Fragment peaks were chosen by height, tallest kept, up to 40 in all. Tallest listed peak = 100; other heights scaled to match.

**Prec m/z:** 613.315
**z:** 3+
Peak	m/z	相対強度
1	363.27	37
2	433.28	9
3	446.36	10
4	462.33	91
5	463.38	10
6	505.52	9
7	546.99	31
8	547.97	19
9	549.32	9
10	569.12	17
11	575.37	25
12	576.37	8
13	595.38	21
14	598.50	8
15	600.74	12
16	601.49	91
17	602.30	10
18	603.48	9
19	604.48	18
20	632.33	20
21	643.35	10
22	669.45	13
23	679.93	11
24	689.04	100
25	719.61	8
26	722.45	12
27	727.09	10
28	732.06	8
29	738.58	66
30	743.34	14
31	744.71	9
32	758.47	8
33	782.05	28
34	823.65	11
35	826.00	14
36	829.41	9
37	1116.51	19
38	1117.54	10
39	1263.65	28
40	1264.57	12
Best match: LGFDPLDATGEFIVSTR
Certainty: 99%
Modified residues: none; Elemental formula: C83H128N20O27; Calculated monoisotopic mass: 1836.9258 Da; Bonds covered: 9 of 16; Residues the ladder does not order: L1-D4, P5-L6, T9-E11, T16-R17
Ion assignments:
- 363.27: y3+
- 433.28: b4+
- 462.33: y4+
- 463.38: y4+ isotope
- 505.52: y9++
- 575.37: y5+
- 576.37: y5+ isotope
- 598.50: y11++
- 632.33: b12++
- 643.35: b6+
- 679.93: b13-H2O++
- 689.04: b13++
- 722.45: y6+
- 738.58: b14++
- 758.47: b7+
- 782.05: b15++
- 823.65: b16-H2O++
- 829.41: b8+
- 1116.51: b11+
- 1117.54: b11+ isotope
- 1263.65: b12+
- 1264.57: b12+ isotope

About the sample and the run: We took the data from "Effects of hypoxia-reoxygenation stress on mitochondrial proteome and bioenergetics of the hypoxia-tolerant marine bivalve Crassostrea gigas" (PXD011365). Biological source: Magallana gigas. Proteins were digested with trypsin. Fragment m/z values are accurate only to about 0.5.